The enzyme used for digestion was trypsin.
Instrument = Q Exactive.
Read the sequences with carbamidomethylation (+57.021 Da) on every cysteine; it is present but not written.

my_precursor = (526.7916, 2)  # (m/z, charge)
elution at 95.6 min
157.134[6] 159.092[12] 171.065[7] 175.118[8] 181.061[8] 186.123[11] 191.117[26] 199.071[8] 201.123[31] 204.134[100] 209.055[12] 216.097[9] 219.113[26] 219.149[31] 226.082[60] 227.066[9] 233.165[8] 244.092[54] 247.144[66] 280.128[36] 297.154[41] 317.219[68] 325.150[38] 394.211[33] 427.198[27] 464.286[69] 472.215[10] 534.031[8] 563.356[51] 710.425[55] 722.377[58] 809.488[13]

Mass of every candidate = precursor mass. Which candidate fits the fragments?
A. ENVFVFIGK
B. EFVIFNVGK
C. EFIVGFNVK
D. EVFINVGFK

Option A. Counting the matched b and y ions gives 7 for A, 1 for B, 0 for C and 0 for D.

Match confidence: 99%
Annotated peaks:
  186.123 y2-H2O
  204.134 y2
  216.097 a2
  219.149 VF-CO internal
  226.082 b2-H2O
  227.066 b2-NH3
  244.092 b2
  247.144 VF internal
  317.219 y3
  325.150 b3-H2O
  394.211 FVF internal
  464.286 y4
  472.215 b4-H2O
  563.356 y5
  710.425 y6
  809.488 y7